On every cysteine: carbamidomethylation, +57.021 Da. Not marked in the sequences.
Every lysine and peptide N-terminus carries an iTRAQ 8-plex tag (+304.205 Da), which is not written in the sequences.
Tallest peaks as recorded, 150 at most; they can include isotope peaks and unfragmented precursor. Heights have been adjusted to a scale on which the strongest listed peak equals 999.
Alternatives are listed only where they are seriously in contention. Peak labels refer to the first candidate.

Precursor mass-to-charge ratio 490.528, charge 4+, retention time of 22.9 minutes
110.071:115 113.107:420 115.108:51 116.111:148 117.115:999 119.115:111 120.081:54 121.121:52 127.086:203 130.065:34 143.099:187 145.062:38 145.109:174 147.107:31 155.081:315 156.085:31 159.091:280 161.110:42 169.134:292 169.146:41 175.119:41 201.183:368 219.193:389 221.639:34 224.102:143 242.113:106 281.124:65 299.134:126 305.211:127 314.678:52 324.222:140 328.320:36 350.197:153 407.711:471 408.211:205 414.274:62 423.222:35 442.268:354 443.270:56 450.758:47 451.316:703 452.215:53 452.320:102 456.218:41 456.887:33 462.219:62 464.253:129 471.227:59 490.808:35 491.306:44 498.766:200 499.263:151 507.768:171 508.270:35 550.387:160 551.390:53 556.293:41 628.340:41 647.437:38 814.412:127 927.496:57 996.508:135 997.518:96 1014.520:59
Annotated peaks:
m/z 110.071: imm H
m/z 113.107: tag reporter
m/z 115.108: tag reporter
m/z 116.111: tag reporter
m/z 117.115: tag reporter
m/z 119.115: tag reporter
m/z 121.121: tag reporter
m/z 127.086: internal-PG-CO
m/z 145.062: internal-GS
m/z 155.081: internal-PG
m/z 156.085: internal-PG iso1
m/z 159.091: imm W
m/z 221.639: b1++
m/z 224.102: internal-SPG-H2O
m/z 242.113: internal-SPG
m/z 299.134: internal-PGSG
m/z 305.211: intact tag
m/z 314.678: b2++
m/z 324.222: y3++
m/z 350.197: b3++
m/z 407.711: b4++
m/z 408.211: b4++ iso1
m/z 414.274: a1
m/z 442.268: b1
m/z 443.270: b1 iso1
m/z 451.316: y1
m/z 452.320: y1 iso1
m/z 464.253: b5++
m/z 498.766: b6-H2O++
m/z 499.263: b6-H2O++ iso1
m/z 507.768: b6++
m/z 508.270: b6++ iso1
m/z 550.387: y2
m/z 551.390: y2 iso1
m/z 556.293: b7++
m/z 647.437: y3
m/z 814.412: b4
m/z 927.496: b5
m/z 996.508: b6-H2O
m/z 997.518: b6-H2O iso1
m/z 1014.520: b6
Candidate peptides:
#1 HWADLSPGSGPVK (99%)
Share of listed intensity explained: 76%; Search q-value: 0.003; Precursor neutral mass: 1958.083 Da; Cleavage: one end was not made by the enzyme

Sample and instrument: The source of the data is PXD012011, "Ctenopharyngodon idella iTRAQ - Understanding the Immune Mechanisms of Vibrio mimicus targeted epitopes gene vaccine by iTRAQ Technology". Organism: Ctenopharyngodon idella. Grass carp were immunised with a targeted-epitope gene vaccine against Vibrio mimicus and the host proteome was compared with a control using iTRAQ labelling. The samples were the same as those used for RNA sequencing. Protein digestion was performed with trypsin. Tandem mass spectra were obtained on Q Exactive.